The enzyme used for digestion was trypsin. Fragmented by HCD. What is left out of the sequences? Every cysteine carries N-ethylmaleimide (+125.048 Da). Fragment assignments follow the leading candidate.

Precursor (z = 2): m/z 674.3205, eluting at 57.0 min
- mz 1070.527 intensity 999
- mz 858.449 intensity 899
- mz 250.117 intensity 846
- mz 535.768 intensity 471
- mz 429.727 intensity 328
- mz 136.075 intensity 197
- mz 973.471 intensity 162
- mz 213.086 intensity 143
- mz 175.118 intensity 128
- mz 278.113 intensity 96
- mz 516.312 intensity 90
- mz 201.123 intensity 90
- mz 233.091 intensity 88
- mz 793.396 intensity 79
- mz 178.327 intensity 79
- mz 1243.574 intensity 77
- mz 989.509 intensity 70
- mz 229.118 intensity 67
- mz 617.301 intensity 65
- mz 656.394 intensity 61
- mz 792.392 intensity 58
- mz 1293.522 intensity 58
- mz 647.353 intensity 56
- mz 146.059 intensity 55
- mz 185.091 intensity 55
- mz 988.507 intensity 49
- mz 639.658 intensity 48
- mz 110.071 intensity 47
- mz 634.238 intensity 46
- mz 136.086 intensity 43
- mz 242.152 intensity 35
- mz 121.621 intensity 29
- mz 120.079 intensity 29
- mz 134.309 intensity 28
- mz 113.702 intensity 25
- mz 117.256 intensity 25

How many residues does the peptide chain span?
The peptide is 11 residues long.

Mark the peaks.
175.118 y1 +R | 516.312 y4 +IID | 647.353 y5 +M | 858.449 y7 +PN | 429.727 y7^2 | 973.471 y8 +D | 1070.527 y9 +P | 535.768 y9^2 | 617.301 y10^2 +Y | 278.113 b2 +NY | 250.117 a2 | 185.091 internal PD-CO | 201.123 internal ID-CO | 213.086 internal PD | 229.118 internal ID | 136.075 imm(Y)

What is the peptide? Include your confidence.
NYPDPNMIIDR (99%)